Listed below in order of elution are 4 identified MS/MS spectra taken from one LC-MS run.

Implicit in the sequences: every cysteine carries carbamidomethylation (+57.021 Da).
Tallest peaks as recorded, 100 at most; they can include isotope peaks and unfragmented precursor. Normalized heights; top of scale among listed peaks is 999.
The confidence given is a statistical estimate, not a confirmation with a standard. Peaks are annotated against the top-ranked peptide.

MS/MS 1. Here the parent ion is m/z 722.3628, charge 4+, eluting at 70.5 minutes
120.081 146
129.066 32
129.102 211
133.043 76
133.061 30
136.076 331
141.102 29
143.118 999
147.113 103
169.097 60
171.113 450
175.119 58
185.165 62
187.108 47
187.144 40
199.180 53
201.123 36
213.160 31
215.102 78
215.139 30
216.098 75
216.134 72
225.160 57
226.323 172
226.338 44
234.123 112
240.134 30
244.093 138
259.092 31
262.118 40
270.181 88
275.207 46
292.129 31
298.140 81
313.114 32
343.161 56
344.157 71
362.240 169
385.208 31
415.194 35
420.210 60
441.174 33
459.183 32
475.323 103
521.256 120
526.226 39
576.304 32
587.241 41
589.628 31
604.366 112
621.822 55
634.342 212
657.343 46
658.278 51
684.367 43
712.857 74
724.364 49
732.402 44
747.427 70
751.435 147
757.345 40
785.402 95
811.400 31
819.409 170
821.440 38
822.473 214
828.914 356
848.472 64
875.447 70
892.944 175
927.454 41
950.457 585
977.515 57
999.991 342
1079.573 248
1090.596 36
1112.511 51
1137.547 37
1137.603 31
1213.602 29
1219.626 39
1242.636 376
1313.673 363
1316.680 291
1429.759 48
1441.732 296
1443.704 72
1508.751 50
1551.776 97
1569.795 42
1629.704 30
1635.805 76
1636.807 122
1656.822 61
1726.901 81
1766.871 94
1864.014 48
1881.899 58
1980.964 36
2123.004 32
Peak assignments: 120.081 imm(F); 129.102 y1-18; 133.043 imm(C(cam)); 147.113 y1; 234.123 a2; 262.118 b2; 344.157 b6-18^2; 420.210 y4; 521.256 y5; 634.342 y6; 747.427 y7; 848.472 y8; 875.447 b15^2; 977.515 y9; 1137.547 y10; 1508.751 b13; 1636.807 b14; 2123.004 b18-17
Proposed sequence: NFGEEKIPQSHIQQICETILTSGEK
Probability: 90%
Modified residues: only the fixed ones; Chemical formula: C124H200N34O43S; Bond coverage: 11 of 24; From protein: Glutathione S-transferase LANCL1 (Lancl1, Q9QX69); Species: Rattus norvegicus; Observed mass: 2885.422 Da; Order not shown by the fragments: N1-F2, G3-Q13, S22-E24

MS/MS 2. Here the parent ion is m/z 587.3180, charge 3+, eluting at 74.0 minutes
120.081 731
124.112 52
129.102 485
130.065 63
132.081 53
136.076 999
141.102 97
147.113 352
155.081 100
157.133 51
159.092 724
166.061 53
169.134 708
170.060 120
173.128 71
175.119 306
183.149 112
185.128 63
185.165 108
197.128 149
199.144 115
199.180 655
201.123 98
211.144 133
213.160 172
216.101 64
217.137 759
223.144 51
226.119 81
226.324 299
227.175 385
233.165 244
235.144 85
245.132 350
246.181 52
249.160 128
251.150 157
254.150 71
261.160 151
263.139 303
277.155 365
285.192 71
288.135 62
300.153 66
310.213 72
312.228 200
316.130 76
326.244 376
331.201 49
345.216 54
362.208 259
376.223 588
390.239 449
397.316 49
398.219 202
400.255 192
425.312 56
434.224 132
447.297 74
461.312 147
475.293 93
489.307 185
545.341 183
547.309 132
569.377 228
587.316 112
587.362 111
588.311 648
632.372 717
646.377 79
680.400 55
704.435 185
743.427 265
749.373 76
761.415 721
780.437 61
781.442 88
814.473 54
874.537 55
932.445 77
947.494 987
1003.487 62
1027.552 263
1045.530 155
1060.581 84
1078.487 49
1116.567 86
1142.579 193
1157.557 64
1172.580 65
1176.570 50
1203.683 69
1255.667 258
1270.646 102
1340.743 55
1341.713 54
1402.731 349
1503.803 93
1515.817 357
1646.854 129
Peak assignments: 120.081 imm(F); 129.102 y1-18; 147.113 y1; 217.137 a2; 226.119 int(APG); 245.132 b2; 246.181 y2; 254.150 int(PGV); 285.192 y3-18; 300.153 int(IDA); 400.255 y4; 587.316 p^3; 749.373 b14-17^2; 1027.552 y10; 1142.579 y11; 1255.667 y12; 1402.731 y13; 1515.817 y14; 1646.854 y15
Proposed sequence: IMLFIDGDRIDAPGVK
Probability: 99%
Modified residues: none; Chemical formula: C79H130N20O23S; Bond coverage: 9 of 15; From protein: Xaa-Pro aminopeptidase 1 (Xpnpep1, O54975); Species: Rattus norvegicus; Observed mass: 1758.932 Da; Order not shown by the fragments: G7-A12, P13-G14
Probably co-isolated: IHFPLATYAPVISAEK (3+), giving 251.150 b2; 398.219 b3; 434.224 y4; 547.309 y5; 646.377 y6; 743.427 y7; 780.437 b7

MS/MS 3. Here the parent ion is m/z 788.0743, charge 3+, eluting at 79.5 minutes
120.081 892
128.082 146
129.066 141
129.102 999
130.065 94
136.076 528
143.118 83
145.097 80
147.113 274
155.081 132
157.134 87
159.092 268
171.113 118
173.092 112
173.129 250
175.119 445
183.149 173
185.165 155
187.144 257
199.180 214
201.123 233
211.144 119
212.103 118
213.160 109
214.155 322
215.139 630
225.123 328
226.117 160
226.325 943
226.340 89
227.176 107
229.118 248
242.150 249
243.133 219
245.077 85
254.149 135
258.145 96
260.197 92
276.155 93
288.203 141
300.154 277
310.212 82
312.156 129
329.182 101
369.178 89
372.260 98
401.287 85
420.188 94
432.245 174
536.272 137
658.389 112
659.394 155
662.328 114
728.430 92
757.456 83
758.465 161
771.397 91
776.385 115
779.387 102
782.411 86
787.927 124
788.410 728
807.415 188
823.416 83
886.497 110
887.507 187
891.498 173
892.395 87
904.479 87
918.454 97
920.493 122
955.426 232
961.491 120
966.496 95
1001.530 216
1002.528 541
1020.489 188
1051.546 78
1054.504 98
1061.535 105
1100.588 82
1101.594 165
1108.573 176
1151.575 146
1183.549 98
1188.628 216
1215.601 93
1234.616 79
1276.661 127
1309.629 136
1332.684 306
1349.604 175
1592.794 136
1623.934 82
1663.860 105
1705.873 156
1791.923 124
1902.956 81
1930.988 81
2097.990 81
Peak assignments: 120.081 imm(F); 129.102 y1-18; 147.113 y1; 159.092 y3-18^2; 214.155 a2; 225.123 b2-17; 242.150 b2; 258.145 y5-18^2; 312.156 b3-17; 329.182 b3; 432.245 y4; 776.385 y7; 782.411 p-17^3; 823.416 y15-18^2; 904.479 y8; 1051.546 y9; 1108.573 b21^2; 1309.629 y11; 1663.860 y15; 1791.923 y17; 1902.956 y18-18; 1930.988 b18
Proposed sequence: QLSLEGAGLAIEEFKENTPSTK
Probability: 90%
Modified residues: none; Chemical formula: C103H168N26O37; Bond coverage: 10 of 21; From protein: Synergin gamma (Synrg, Q9JKC9); Species: Rattus norvegicus; Observed mass: 2361.201 Da; Order not shown by the fragments: Q1-L2, L4-E5, G6-A7, G8-I11, E16-T18, P19-T21
Probably co-isolated: ELGSSVDEVEQLIR (2+), giving 175.119 y1; 243.133 b2; 288.203 y2; 300.154 b3; 401.287 y3; 658.389 y5; 757.456 y6; 886.497 y7; 1001.530 y8

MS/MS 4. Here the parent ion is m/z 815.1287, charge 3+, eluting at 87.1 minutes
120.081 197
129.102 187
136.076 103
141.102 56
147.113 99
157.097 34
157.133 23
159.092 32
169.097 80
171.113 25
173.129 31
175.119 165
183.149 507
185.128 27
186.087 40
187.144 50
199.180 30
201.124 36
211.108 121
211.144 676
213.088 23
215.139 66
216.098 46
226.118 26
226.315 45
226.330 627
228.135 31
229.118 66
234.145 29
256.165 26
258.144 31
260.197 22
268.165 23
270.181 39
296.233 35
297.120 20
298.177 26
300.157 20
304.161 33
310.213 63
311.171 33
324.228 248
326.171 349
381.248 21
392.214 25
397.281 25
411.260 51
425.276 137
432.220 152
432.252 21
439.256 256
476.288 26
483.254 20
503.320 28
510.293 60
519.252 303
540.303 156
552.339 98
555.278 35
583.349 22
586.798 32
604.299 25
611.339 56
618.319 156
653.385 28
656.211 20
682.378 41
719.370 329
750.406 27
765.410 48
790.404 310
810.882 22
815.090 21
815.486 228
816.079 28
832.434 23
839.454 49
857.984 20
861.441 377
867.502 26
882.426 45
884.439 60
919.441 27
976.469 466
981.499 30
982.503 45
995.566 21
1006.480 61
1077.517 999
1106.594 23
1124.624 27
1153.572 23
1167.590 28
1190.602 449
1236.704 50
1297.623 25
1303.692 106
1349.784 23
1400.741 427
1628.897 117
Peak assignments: 129.102 y1-18; 141.102 a2; 147.113 y1; 169.097 b2; 215.139 y4-17^2; 260.197 y2; 268.165 b3; 483.254 b5; 503.320 y5; 867.502 y8; 981.499 b10; 995.566 y9; 1106.594 y10-17; 1236.704 y11; 1349.784 y12
Proposed sequence: APVNTAELANLLIQQNHIGSVIK
Probability: 90%
Modified residues: none; Chemical formula: C108H183N31O33; Bond coverage: 11 of 22; Observed mass: 2442.364 Da; Order not shown by the fragments: A1-P2, N4-T5, A6-N10, I13-Q14, N16-I18, G19-V21

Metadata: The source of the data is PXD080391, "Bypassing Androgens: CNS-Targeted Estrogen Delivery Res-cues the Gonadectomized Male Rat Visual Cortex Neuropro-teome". The analysed material came from Rattus norvegicus. Experimental condition: strain: Brown Norway; material: visual cortex; treatment: orchiectomy. Protease for the digest: trypsin. Acquired on Orbitrap Exploris 480.